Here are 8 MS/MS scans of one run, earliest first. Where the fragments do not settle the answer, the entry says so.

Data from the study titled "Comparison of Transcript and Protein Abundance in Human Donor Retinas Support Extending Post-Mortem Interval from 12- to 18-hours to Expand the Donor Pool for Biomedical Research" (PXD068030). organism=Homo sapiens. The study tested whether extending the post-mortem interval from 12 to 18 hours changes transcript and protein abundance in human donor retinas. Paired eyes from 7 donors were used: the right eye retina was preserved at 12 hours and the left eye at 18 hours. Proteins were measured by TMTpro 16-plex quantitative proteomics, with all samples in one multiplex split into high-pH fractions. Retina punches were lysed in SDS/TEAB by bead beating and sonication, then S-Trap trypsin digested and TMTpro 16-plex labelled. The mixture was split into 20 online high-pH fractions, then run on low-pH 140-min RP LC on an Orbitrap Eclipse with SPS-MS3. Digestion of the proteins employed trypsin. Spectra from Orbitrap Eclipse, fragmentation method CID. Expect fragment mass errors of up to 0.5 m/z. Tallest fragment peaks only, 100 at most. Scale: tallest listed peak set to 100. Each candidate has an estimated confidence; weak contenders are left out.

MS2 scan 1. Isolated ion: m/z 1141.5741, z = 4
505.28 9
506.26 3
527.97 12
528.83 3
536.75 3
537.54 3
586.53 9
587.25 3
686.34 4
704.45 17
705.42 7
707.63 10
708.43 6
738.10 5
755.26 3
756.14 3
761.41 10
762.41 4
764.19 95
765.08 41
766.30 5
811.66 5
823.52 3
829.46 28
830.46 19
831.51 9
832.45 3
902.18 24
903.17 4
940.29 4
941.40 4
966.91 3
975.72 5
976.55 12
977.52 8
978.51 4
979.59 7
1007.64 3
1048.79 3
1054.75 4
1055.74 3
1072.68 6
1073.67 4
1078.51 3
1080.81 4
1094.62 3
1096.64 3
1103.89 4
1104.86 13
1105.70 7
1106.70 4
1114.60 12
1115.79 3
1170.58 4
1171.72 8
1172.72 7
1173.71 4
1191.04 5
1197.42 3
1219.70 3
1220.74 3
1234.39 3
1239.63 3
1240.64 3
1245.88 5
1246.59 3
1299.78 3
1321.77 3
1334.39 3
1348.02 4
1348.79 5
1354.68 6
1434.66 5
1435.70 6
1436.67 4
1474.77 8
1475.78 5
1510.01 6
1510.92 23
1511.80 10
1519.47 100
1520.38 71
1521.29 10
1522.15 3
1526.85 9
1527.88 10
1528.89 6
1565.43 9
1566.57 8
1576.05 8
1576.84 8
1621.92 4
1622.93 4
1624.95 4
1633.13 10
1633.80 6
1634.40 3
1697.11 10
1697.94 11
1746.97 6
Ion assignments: 505.28 (y4); 829.46 (y7 +PNI); 976.55 (y8 +F); 1219.70 (y10 +NE); 1434.66 (y12 +NT); 704.45 (b4); 761.41 (b5 +G); 1072.68 (b8 +PTL); 1171.72 (b9 +V); 586.53 (b9^2+); 1299.78 (b10 +Q); 707.63 (b11^2+ +N); 1526.85 (b12 +L); 764.19 (b12^2+); 1621.92 (b27^2+); 506.26 (y4 13C); 705.42 (b4 13C); 762.41 (b5 13C); 830.46 (y7 13C); 977.52 (y8 13C); 1073.67 (b8 13C); 1172.72 (b9 13C); 1527.88 (b12 13C)
Peptide: [TMTpro]-ANTLGPTLVQNLPSSVQTVC[Carbamidomethyl]ESWNNINTNEFPNIGSWR with an M+1 precursor, moderate

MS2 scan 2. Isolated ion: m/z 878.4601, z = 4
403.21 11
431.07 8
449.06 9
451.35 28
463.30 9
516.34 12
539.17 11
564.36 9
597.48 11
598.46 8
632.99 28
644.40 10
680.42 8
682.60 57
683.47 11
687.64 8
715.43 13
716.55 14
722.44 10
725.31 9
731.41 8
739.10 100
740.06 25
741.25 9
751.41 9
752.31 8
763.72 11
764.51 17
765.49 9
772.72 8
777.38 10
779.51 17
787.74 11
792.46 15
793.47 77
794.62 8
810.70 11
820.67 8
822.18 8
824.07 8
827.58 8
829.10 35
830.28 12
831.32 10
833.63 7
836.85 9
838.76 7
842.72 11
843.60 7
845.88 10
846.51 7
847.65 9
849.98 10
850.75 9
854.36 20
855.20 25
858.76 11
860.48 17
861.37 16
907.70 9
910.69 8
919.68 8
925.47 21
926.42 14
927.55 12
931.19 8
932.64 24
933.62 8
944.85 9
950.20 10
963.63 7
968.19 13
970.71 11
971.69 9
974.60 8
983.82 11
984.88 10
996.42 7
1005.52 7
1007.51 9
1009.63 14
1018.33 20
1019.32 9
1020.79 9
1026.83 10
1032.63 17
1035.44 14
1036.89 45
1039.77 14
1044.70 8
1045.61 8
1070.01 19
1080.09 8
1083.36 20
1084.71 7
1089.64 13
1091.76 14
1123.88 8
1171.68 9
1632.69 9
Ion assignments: no assignments
Peptide: unidentified

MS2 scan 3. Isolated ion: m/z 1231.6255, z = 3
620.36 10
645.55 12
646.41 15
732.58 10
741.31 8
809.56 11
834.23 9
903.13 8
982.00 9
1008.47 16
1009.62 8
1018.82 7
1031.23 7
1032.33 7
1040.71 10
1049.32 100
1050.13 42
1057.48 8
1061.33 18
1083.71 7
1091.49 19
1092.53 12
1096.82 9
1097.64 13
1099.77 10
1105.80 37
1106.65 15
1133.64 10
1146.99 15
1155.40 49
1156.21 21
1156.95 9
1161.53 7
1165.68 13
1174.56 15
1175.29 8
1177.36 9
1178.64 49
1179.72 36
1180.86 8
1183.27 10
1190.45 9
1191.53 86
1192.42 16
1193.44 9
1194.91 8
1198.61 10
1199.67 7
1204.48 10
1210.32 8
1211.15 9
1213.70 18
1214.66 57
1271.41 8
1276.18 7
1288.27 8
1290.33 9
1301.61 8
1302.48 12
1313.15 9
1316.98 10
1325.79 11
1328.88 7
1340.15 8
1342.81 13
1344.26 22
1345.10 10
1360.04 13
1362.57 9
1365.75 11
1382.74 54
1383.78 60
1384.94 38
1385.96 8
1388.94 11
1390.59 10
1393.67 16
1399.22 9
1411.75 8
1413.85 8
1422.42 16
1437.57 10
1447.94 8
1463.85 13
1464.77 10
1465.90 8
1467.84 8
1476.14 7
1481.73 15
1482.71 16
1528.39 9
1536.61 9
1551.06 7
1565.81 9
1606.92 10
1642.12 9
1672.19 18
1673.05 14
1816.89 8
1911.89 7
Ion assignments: 620.36 (y6); 1091.49 (y11); 1325.79 (y13 +M[Oxidation]S); 1382.74 (y14 +G); 1481.73 (y15 +V); 741.31 (y15^2+); 646.41 (b3 +[TMTpro]-DLL); 809.56 (b4 +Y); 1008.47 (b6 +AQ); 1463.85 (b11); 1911.89 (b15); 1049.32 (b17^2+ +NA); 1105.80 (b18^2+ +L); 1155.40 (b19^2+ +V); 1672.19 (b30^2+); 1340.15 (b23-18^2+); 1383.78 (b24-18^2+); 1178.64 (y12 or b8); 1009.62 (b6 13C); 1092.53 (y11 13C); 1464.77 (b11 13C); 1482.71 (y15 13C)
Peptide: [TMTpro]-DLLYAQGLGDITDMTNALVGM[Oxidation]SPSSSLSALSSR with an M+2 precursor, strong

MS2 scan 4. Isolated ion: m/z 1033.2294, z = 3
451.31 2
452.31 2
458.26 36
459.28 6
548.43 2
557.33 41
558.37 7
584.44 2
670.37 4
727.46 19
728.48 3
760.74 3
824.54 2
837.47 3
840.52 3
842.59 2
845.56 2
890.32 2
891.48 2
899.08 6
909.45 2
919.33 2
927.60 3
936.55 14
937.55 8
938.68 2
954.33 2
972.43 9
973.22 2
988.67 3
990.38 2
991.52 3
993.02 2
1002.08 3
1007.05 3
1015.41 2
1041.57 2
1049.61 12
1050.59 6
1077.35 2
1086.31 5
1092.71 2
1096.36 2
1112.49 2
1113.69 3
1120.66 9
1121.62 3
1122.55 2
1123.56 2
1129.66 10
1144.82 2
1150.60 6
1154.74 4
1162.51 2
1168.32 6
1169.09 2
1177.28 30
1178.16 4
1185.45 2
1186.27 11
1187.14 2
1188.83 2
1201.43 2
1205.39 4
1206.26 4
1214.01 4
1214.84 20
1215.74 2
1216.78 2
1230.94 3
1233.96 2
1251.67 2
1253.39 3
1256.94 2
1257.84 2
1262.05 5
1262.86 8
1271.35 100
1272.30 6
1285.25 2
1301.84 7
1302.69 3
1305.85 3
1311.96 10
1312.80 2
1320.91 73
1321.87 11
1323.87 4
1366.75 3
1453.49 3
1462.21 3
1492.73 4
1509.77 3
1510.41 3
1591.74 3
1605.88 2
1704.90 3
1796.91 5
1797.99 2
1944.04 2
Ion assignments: 458.26 (y4); 557.33 (y5 +V); 670.37 (y6 +I); 727.46 (y7 +G); 840.52 (y8 +I); 927.60 (y9 +S); 1041.57 (y10 +N); 1154.74 (y11 +I); 1301.84 (y12 +F); 1323.87 (y25^2+); 837.47 (b5); 936.55 (b6 +V); 1049.61 (b7 +L); 1150.60 (b8 +T); 1251.67 (b9 +T); 1366.75 (b10 +D); 1796.91 (b14); 899.08 (b14^2+); 1944.04 (b15 +F); 972.43 (b15^2+); 1129.66 (b18^2+ +INS); 1186.27 (b19^2+ +I); 1214.84 (b20^2+ +G); 1271.35 (b21^2+ +I); 1320.91 (b22^2+ +V); 1462.21 (b25^2+ +PSV); 1120.66 (b18-18^2+); 1177.28 (b19-18^2+); 1311.96 (b22-18^2+); 459.28 (y4 13C); 558.37 (y5 13C); 728.48 (y7 13C); 937.55 (b6 13C); 1050.59 (b7 13C); 1302.69 (y12 13C); 1797.99 (b14 13C)
Peptide: [TMTpro]-FGLNTVLTTDN[Deamidated]SDLFINSIGIVPSVR, strong

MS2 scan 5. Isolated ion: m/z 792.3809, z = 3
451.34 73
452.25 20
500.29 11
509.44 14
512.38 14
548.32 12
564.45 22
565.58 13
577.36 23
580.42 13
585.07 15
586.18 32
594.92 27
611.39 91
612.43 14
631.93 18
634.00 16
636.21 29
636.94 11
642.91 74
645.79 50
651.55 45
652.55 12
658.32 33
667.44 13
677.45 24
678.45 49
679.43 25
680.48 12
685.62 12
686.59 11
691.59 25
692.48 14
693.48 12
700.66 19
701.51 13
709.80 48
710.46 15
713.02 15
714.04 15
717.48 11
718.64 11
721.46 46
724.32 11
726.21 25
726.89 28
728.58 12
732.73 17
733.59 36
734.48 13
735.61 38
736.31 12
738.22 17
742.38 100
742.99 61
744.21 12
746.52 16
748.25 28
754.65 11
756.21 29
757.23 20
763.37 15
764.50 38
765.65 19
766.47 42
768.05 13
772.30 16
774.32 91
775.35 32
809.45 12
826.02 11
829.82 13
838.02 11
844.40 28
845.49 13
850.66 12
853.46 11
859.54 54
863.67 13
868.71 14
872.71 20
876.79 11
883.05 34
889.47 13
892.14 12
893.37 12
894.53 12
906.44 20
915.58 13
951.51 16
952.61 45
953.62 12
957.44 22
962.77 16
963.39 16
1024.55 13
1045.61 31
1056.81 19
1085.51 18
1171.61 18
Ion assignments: 451.34 (y1 +K[TMTpro]); 611.39 (y2 +C[Carbamidomethyl]); 774.32 (y3 +Y); 889.47 (y4 +D); 645.79 (y7^2+ +C[Carbamidomethyl]IQ); 709.80 (y8^2+ +Q); 766.47 (y9^2+ +L); 859.54 (y10^2+ +W); 952.61 (y11^2+ +W); 1045.61 (y12^2+ +W); 658.32 (b5); 844.40 (b6 +W); 957.44 (b7 +L); 1085.51 (b8 +Q); 883.05 (b13^2+); 452.25 (y1 13C); 612.43 (y2 13C); 775.35 (y3 13C); 845.49 (b6 13C)
Peptide: DAVWWWLQC[Carbamidomethyl]IQDYC[Carbamidomethyl]K[TMTpro], very strong

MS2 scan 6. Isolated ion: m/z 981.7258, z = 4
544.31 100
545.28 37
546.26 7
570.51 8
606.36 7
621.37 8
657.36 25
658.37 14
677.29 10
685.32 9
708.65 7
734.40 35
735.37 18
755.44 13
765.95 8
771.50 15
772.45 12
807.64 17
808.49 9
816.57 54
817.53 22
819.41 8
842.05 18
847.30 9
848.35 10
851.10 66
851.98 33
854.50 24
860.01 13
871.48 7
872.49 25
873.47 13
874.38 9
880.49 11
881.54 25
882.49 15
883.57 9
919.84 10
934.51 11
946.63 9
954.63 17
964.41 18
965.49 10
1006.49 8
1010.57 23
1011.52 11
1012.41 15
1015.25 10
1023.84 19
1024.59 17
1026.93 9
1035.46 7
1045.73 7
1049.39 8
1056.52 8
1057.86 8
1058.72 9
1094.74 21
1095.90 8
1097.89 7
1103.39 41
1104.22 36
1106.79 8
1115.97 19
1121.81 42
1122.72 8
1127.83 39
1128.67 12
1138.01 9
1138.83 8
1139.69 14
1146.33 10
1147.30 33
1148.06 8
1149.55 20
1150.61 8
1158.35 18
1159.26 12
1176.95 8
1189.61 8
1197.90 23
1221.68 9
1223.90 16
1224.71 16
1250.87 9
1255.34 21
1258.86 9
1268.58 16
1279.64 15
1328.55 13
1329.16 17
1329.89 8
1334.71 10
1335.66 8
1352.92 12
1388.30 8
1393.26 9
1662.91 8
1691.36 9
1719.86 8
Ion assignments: 544.31 (y5); 657.36 (y6 +L); 771.50 (y7 +N); 872.49 (y8 +T); 1035.46 (y9 +Y); 1149.55 (y10 +N); 1103.39 (y21^2+); 621.37 (b3 +[TMTpro]-NMA); 734.40 (b4 +L); 881.54 (b5 +F); 1010.57 (b6 +E); 1139.69 (b7 +E); 570.51 (b7^2+); 1268.58 (b8 +E); 816.57 (b11^2+ +M[Oxidation]DT); 1223.90 (b19^2+); 854.50 (y8-18); 1045.73 (y20-18^2+); 545.28 (y5 13C); 658.37 (y6 13C); 735.37 (b4 13C); 873.47 (y8 13C); 882.49 (b5 13C); 1011.52 (b6 13C); 1150.61 (y10 13C)
Peptide: [TMTpro]-NMALFEEEM[Oxidation]DTSPMVSSLLSGLANYTNLPQGSR with an M+1 precursor, very weak / [TMTpro]-NMALFEEEM[Oxidation]DTSPMVSSLLSGLAN[Deamidated]YTNLPQGSR, very weak / [TMTpro]-NMALFEEEM[Oxidation]DTSPMVSSLLSGLANYTN[Deamidated]LPQGSR, very weak

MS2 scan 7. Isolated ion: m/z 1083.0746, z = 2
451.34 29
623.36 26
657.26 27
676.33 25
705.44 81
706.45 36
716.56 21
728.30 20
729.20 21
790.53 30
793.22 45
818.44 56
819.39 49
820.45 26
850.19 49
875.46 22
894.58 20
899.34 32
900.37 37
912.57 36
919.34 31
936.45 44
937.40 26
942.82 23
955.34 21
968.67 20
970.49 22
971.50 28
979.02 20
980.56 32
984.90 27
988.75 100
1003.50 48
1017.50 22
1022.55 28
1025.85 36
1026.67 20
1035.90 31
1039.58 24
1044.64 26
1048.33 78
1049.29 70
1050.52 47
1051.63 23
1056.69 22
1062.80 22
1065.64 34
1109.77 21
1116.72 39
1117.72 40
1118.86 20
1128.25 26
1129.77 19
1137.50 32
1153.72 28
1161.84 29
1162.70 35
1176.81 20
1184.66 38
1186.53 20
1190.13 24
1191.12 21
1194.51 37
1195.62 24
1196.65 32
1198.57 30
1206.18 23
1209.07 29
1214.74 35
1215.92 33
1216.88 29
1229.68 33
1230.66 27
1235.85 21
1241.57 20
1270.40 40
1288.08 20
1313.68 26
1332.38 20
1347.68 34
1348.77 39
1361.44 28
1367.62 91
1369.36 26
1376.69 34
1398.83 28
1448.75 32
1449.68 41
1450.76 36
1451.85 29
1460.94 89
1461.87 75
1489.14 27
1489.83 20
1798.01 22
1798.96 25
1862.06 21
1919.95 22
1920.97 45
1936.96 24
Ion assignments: 676.33 (y5); 936.45 (y7 +FL); 1162.70 (y9 +LL); 1347.68 (y11 +GQ); 1460.94 (y12 +L); 705.44 (b4); 818.44 (b5 +L); 875.46 (b6 +G); 1003.50 (b7 +Q); 1116.72 (b8 +L); 1229.68 (b9 +L); 1376.69 (b10 +F); 1489.83 (b11 +L); 1919.95 (b14 +EWD); 706.45 (b4 13C); 937.40 (y7 13C); 1230.66 (b9 13C); 1461.87 (y12 13C)
Peptide: [TMTpro]-PMGDLGQLLFLEWDAR, very strong

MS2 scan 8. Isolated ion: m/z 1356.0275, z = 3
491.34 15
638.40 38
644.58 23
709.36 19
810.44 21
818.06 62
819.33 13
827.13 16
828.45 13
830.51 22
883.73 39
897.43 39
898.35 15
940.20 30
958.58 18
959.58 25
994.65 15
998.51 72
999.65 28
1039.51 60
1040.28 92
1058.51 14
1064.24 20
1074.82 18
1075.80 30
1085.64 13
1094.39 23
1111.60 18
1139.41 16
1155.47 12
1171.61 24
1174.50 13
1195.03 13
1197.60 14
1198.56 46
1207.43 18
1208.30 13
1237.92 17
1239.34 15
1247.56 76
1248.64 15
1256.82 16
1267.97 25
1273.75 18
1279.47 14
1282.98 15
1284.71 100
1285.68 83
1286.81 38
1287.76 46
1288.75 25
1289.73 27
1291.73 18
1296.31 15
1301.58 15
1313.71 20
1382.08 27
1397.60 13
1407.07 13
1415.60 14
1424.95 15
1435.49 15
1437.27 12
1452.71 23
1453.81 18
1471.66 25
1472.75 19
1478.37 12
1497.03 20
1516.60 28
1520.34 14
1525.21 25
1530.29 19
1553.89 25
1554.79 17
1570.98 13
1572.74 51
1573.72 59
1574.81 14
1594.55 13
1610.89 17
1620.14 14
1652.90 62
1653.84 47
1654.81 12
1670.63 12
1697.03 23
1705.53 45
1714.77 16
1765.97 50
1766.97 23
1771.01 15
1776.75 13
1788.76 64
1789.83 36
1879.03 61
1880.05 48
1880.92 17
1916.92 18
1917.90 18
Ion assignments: 491.34 (y5); 638.40 (y6 +F); 709.36 (y7 +A); 810.44 (y8 +T); 897.43 (y9 +S); 998.51 (y10 +T); 1111.60 (y11 +I); 1198.56 (y12 +S); 1285.68 (y13 +S); 1471.66 (y14 +W); 1572.74 (y15 +T); 1788.76 (y17 +DT); 1916.92 (y18 +Q); 994.65 (y19^2+ +A); 1207.43 (y23^2+); 1256.82 (y24^2+ +V); 1497.03 (y28^2+); 830.51 (b5); 959.58 (b6 +E); 1289.73 (b9 +NTD); 1452.71 (b10 +Y); 1652.90 (b12 +TV); 1765.97 (b13 +L); 1879.03 (b14 +L); 1139.41 (b18^2+); 1247.56 (b20^2+ +DT); 1705.53 (b29-18^2+); 1553.89 (y29^2+ or b11); 898.35 (y9 13C); 999.65 (y10 13C); 1286.81 (y13 13C); 1453.81 (b10 13C); 1472.75 (y14 13C); 1573.72 (y15 13C); 1653.84 (b12 13C); 1766.97 (b13 13C); 1789.83 (y17 13C); 1880.05 (b14 13C); 1917.90 (y18 13C)
Peptide: [TMTpro]-LEGLLENTDYTVLLQAAQDTTWSSITSTAFTTGGR with an M+1 precursor, strong